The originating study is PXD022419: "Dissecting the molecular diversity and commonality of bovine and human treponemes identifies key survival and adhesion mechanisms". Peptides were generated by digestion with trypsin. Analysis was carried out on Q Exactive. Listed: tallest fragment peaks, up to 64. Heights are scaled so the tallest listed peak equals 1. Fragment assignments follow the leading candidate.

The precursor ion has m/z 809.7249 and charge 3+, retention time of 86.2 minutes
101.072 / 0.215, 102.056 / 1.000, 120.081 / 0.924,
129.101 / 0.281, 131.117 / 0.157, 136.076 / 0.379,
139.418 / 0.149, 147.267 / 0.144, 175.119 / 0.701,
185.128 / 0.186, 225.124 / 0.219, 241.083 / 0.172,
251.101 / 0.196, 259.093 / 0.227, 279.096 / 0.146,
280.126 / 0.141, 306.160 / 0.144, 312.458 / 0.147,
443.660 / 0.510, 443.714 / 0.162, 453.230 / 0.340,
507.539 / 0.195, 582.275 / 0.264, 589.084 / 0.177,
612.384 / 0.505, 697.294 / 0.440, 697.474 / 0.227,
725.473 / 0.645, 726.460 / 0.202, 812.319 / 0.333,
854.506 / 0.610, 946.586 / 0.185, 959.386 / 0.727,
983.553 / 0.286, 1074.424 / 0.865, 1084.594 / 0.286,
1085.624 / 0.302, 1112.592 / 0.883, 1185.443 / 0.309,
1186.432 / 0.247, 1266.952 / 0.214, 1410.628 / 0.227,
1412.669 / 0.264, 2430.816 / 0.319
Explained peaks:
* 175.119 = y1 +R
* 306.160 = y2 +M
* 453.230 = y3 +F
* 582.275 = y4 +E
* 697.294 = y5 +D
* 812.319 = y6 +D
* 959.386 = y7 +F
* 1074.424 = y8 +D
* 612.384 = b6
* 725.473 = b7 +L
* 854.506 = b8 +E
* 983.553 = b9 +E
* 1112.592 = b10 +E
* 1185.443 = y9-NH3
* 697.474 = a7
* 1084.594 = a10
* 185.128 = LA internal
* 241.083 = EE-H2O internal
* 259.093 = EE internal
* 101.072 = Q immonium
* 102.056 = E immonium
* 120.081 = F immonium
Call: RTGLLALEEEIQDFDDEFMR, 99%
PTMs: none | Chemical formula: C105H163N27O37S | Bonds covered: 13 of 19 | Neutral mass: 2426.153 Da | Order not shown by the fragments: R1-A6, I11-Q12